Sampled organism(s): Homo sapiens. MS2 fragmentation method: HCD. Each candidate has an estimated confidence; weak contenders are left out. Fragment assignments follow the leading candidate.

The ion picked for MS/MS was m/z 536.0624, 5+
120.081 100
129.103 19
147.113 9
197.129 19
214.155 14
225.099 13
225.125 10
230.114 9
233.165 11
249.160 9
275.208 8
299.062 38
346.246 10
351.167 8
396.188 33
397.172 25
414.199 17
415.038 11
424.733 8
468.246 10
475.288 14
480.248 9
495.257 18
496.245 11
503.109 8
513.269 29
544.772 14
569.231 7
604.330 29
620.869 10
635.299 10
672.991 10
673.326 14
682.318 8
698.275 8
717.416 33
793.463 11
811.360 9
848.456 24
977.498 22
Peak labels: [(120.081, "immonium F"), (129.103, "y1-H2O"), (147.113, "y1"), (214.155, "a2"), (225.099, "SH internal"), (225.125, "b2-NH3"), (230.114, "TQ internal"), (275.208, "y2"), (346.246, "y3"), (396.188, "b4-H2O"), (397.172, "b4-NH3"), (414.199, "b4"), (424.733, "y7²⁺"), (475.288, "y4"), (480.248, "y8-H2O²⁺"), (495.257, "b5-H2O"), (496.245, "b5-NH3"), (513.269, "b5"), (544.772, "y9-NH3²⁺"), (604.330, "y5"), (635.299, "y16³⁺"), (672.991, "y17³⁺"), (673.326, "y17³⁺ 13C"), (717.416, "y6"), (848.456, "y7"), (977.498, "y8")]
Hits: {"QIGDVFISHSQEETQEMLEEAKK": 0.99}
PTMs: none; Calculated mass: 2675.2749 Da; Precursor mass error: +0.3 ppm; Matched intensity: 75%; From protein: Prefoldin subunit 4 (PFDN4, Q9NQP4); Protein's organism: Homo sapiens; Measured neutral mass: 2675.276 Da; Residues whose order the peaks leave open: Q1-D4, S8-Q15